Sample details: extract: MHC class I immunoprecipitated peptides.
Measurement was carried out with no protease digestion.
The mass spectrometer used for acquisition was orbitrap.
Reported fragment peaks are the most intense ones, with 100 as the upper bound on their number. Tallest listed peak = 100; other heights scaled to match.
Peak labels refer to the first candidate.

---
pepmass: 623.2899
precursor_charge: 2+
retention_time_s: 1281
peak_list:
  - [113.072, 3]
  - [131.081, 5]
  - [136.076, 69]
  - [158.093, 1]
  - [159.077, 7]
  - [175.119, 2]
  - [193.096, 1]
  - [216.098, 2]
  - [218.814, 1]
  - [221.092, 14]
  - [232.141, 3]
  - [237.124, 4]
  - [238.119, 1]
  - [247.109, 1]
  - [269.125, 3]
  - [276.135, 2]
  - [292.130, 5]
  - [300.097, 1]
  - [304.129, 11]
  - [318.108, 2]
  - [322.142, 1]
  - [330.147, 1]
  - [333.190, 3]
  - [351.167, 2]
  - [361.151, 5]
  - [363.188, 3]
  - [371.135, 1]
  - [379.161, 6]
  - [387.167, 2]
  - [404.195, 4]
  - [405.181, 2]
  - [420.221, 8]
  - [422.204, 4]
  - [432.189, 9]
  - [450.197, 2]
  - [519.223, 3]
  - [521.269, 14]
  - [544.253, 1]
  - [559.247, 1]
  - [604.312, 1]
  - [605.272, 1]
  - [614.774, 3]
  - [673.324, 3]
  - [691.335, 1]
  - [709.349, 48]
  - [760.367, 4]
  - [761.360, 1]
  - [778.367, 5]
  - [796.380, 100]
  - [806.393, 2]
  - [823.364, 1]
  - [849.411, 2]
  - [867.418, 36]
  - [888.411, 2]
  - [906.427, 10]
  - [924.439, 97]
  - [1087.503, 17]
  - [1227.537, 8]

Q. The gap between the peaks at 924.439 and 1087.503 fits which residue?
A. Spacing 163.064 -> tyrosine (Y), residue mass 163.063.

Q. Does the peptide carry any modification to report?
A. None.

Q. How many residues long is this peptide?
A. Residues: 13.

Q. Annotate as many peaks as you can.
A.
- y1 +R, 175.12
- y2 +G, 232.14
- y3 +T, 333.19
- y4 +S, 420.22
- y5 +T, 521.27
- y7 +ST, 709.35
- y8 +S, 796.38
- y9 +A, 867.42
- y10 +G, 924.44
- y11 +Y, 1087.50
- y11^2+, 544.25
- b2 +GT, 159.08
- b3 +Y, 322.14
- b4 +G, 379.16
- b5 +A, 450.20
- y1-17, 158.09
- y7-18, 691.34
- y8-18, 778.37
- y9-18, 849.41
- y10-18, 906.43
- b3-18, 304.13
- b4-18, 361.15
- b5-18, 432.19
- b6-18, 519.22
- a2, 131.08
- a4, 351.17
- a5, 422.20
- precursor-17^2+, 614.77
- internal YG-28, 193.10
- internal GAS, 216.10
- internal YG, 221.09
- internal YGA, 292.13
- imm(Y), 136.08

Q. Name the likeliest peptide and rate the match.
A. {"GTYGASSTTSTGR": 0.99}